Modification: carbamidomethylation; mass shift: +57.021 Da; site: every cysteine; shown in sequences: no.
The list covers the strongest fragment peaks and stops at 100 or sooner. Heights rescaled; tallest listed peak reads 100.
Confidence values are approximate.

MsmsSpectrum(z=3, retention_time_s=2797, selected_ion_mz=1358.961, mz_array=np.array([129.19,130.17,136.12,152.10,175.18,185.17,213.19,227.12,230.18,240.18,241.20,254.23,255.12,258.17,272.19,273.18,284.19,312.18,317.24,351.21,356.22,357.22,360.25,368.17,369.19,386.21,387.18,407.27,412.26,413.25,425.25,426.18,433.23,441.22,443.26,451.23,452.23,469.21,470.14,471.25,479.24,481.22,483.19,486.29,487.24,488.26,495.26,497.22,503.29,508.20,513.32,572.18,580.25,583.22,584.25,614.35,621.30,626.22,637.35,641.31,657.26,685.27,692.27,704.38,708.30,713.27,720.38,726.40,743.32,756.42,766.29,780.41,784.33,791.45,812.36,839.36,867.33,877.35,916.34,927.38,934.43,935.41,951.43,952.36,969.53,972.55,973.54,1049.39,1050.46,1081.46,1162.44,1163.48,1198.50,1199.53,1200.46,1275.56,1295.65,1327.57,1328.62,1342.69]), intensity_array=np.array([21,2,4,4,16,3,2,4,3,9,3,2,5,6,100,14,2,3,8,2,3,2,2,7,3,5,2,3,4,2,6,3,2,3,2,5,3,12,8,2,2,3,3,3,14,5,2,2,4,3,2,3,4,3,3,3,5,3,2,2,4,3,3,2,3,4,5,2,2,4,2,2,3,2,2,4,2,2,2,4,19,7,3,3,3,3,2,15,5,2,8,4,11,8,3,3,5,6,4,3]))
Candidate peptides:
- EQKTPEGQAPEEIIM[Oxidation]DQHEEIEAVEPEASAEQVDPR: 99%
Explained intensity: 47% | Bonds covered: 14 of 35 | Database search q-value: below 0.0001 | From protein: Protein GrpE (grpE, Q7ABI1) | Residues: 5-40 | Order taken from the database: E1-Q2, G7-A9, P10-V24, P26-E27, A28-A30, V33-D34
Fragment ions:
y2	272.19
y1	175.18
b10-NH3	1049.39
b4	487.24
b4-H2O or y4-NH3	469.21
y11	1198.50
b2-H2O	240.18
y11 M+1	1199.53
b3-H2O	368.17
y12	1327.57
b2	258.17
b10-NH3 M+1	1050.46
y2-NH3	255.12
b3	386.21
b4 M+1	488.26
y12 M+1	1328.62
b6	713.27
y5	614.35
y4	486.29
b9-H2O	951.43
y9	972.55
b5	584.25
b9	969.53
y6	743.32
y9 M+1	973.54

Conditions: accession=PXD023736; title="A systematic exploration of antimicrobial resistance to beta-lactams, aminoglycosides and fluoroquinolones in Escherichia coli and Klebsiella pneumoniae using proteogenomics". Species: Escherichia coli. Overnight Mueller-Hinton II broth cultures pelleted; lysis in deoxycholate buffer with heat and sonication, reduction, alkylation, acetone precipitation, trypsin digestion; nano-LC C18 90-min gradient, Orbitrap Fusion Lumos DDA, HCD with ion trap MS/MS. Sample details: material: cell pellet; medium: Mueller-Hinton II broth; time: overnight culture. Digestion enzyme: trypsin. Instrument and fragmentation method: Orbitrap Fusion Lumos, HCD. Expect fragment mass errors of up to 0.5 m/z.